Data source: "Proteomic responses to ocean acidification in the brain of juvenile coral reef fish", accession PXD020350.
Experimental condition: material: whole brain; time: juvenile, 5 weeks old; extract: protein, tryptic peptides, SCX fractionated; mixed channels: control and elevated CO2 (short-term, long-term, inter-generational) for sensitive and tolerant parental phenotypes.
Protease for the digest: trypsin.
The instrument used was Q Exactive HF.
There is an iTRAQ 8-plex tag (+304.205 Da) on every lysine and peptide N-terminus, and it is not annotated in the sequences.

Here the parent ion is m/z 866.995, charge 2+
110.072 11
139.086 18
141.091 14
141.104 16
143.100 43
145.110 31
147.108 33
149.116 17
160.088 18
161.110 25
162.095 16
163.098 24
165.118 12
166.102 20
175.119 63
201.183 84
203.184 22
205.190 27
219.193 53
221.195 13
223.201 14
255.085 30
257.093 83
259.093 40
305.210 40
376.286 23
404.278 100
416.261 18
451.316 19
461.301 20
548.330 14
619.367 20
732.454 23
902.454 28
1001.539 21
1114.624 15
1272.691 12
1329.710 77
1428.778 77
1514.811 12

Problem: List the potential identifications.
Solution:
- VGSALVATQGEQLR 99%

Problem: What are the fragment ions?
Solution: {"y1": 175.119, "tag ion": 305.210, "a1": 376.286, "b1": 404.278, "y3": 416.261, "b2": 461.301, "b3": 548.330, "b4": 619.367, "b5": 732.454, "y8": 902.454, "y9": 1001.539, "y10": 1114.624, "y12": 1272.691, "y13": 1329.710, "b12-17": 1428.778}

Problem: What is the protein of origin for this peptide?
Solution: Coenzyme Q8B (A0A3Q1EKM3), residues 16 to 29.